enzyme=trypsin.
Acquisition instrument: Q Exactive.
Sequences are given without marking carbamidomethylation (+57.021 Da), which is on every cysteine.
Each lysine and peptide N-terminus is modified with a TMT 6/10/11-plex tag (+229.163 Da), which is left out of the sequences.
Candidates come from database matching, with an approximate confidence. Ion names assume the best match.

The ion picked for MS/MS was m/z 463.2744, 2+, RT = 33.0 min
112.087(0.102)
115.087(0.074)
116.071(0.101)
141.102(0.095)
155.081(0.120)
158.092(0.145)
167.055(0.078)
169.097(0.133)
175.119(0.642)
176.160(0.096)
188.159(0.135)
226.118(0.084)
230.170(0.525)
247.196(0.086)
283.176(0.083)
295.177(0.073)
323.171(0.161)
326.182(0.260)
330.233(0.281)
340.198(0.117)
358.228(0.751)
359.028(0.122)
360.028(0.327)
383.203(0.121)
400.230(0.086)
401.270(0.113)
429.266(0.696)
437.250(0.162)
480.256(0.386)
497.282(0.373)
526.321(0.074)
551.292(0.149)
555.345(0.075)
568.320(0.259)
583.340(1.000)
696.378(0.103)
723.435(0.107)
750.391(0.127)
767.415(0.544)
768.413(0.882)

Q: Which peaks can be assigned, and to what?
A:
y1 +R: 175.119
y4 +GPA: 400.230
y5 +P: 497.282
y6 +A: 568.320
b1 +Q: 358.228
b2 +A: 429.266
b3 +P: 526.321
b4 +G: 583.340
y1-NH3: 158.092
y3-NH3: 326.182
y4-NH3: 383.203
y5-NH3: 480.256
y6-NH3: 551.292
a1: 330.233
a2: 401.270
a4: 555.345
int(AP-CO): 141.102
int(PG): 155.081
int(AP): 169.097
int(APG): 226.118
int(APGP): 323.171
imm R-NH3: 112.087
tag ion: 230.170

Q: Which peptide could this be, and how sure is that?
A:
1. QAPGPAR (0.99)

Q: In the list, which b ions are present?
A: b1, b2, b3 and b4.

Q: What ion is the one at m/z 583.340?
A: m/z 583.340 is due to b4, that is, the first 4 residues (QAPG), charge 1+.

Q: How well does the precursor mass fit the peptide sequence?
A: That is an error of -0.2 ppm, since the calculated m/z is 463.2745.